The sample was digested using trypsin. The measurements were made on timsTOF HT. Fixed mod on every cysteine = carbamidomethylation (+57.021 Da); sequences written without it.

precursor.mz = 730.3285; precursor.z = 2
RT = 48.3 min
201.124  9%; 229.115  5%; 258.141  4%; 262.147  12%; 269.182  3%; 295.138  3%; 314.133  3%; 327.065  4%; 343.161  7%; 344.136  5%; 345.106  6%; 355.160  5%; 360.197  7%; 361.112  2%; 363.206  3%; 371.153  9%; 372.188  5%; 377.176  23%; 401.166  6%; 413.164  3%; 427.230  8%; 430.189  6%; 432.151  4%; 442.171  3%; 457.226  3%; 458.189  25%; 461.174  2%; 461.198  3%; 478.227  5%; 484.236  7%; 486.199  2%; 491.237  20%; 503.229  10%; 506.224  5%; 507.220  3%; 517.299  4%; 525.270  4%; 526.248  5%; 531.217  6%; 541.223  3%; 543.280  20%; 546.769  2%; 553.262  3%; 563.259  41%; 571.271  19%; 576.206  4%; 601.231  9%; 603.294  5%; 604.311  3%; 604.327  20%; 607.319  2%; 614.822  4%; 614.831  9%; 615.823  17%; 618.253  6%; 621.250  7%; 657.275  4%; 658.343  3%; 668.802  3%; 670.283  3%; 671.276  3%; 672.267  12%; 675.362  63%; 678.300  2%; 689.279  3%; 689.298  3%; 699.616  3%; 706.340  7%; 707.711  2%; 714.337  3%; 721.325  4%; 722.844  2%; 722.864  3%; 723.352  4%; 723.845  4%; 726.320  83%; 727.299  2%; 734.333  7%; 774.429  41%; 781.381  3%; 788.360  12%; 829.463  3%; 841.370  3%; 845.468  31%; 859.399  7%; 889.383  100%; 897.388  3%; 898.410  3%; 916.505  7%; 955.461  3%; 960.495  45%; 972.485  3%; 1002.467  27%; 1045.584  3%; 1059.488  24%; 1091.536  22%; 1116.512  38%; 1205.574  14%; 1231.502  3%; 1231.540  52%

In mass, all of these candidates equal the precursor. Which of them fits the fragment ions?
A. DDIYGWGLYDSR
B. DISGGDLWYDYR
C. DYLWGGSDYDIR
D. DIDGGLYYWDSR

It is D, DIDGGLYYWDSR.

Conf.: almost certain
Fragment ions: y6 (889.38), y5 (726.32), y10 (1231.54), y4 (563.26), y9 (1116.51), y7 (1002.47), b5 (458.19), y8 (1059.49), y3 (377.18), a6 (543.28), b6 (571.27), y2 (262.15), a2 (201.12), b7 (734.33), int IDGG (343.16), a7 (706.34), a5 (430.19), b4 (401.17), b2 (229.12), prec-H2O 2+ (721.33), b6-H2O (553.26), b8 (897.39)